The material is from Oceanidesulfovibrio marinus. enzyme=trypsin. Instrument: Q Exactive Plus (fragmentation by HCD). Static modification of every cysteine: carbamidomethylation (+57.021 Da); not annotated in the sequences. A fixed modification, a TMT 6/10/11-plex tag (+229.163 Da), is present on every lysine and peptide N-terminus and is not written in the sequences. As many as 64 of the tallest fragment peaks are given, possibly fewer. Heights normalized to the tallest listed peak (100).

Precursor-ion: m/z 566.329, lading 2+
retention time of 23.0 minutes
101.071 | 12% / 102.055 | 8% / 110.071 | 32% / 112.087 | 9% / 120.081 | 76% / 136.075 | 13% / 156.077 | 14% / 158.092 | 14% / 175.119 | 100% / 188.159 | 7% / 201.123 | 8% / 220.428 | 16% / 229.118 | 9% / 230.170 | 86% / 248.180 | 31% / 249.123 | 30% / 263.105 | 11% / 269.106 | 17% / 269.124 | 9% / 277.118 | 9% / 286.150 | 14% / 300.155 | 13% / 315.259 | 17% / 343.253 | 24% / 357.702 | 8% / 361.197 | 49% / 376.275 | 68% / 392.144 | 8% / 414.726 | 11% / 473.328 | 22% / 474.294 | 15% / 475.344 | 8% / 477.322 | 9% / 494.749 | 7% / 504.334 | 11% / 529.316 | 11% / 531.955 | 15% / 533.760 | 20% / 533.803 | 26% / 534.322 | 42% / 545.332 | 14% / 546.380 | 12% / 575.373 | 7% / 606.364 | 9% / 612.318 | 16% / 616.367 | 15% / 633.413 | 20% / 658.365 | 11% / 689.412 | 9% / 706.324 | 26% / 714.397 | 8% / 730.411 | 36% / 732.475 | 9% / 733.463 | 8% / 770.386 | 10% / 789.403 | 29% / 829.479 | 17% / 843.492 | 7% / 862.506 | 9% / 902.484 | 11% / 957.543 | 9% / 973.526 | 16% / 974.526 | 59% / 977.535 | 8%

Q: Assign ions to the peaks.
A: y1 at 175.119, tag ion at 230.170, b5 at 730.411, y7 at 789.403, b1 at 343.253, b6 at 829.479, a1 at 315.259, b4 at 616.367, b2 at 474.294, b3 at 545.332, y2-NH3 at 286.150, y1-NH3 at 158.092, immonium Q at 101.071, y6 at 658.365, b7 at 957.543, immonium R-NH3 at 112.087

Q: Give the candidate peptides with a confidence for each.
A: {"LMAANVQR": 0.99}

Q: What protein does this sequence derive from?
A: Flagellin (DQK91_16735, A0A6P1ZCE7), residues 9 to 16.